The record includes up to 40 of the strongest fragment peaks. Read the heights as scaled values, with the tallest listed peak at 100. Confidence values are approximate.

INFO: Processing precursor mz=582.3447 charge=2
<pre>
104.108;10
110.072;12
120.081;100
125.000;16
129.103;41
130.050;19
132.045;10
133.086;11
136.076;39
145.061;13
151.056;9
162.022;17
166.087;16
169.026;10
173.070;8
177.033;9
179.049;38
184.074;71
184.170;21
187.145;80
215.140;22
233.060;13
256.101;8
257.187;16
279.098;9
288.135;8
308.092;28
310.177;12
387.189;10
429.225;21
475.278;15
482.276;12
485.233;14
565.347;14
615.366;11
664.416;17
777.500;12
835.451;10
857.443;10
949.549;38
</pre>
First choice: TLGDIVYKRV
Reliability: 0.90
Close rivals: none in contention
Mods: none; Elemental formula: C53H90N14O15; Theoretical neutral mass: 1162.6710 Da; Bond coverage: 4 of 9; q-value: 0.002
Peak labels:
<pre>
104.108;10 unassigned
110.072;12 unassigned
120.081;100 unassigned
125.000;16 unassigned
129.103;41 unassigned
130.050;19 unassigned
132.045;10 unassigned
133.086;11 unassigned
136.076;39 immonium Y
145.061;13 unassigned
151.056;9 unassigned
162.022;17 unassigned
166.087;16 unassigned
169.026;10 unassigned
173.070;8 unassigned
177.033;9 unassigned
179.049;38 unassigned
184.074;71 unassigned
184.170;21 unassigned
187.145;80 a2
215.140;22 b2
233.060;13 unassigned
256.101;8 unassigned
257.187;16 unassigned
279.098;9 unassigned
288.135;8 unassigned
308.092;28 unassigned
310.177;12 unassigned
387.189;10 b4
429.225;21 unassigned
475.278;15 y8²⁺
482.276;12 unassigned
485.233;14 unassigned
565.347;14 y4
615.366;11 unassigned
664.416;17 y5
777.500;12 y6
835.451;10 unassigned
857.443;10 unassigned
949.549;38 y8
</pre>

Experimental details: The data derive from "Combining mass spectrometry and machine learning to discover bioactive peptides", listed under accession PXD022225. The sample was prepared from Mus musculus. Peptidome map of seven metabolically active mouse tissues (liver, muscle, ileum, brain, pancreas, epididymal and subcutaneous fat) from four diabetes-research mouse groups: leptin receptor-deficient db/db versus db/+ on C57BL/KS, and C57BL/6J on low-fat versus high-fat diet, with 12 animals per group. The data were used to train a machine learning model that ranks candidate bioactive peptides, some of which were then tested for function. Which protease was used? None; the peptides were measured undigested. Fragmentation: HCD.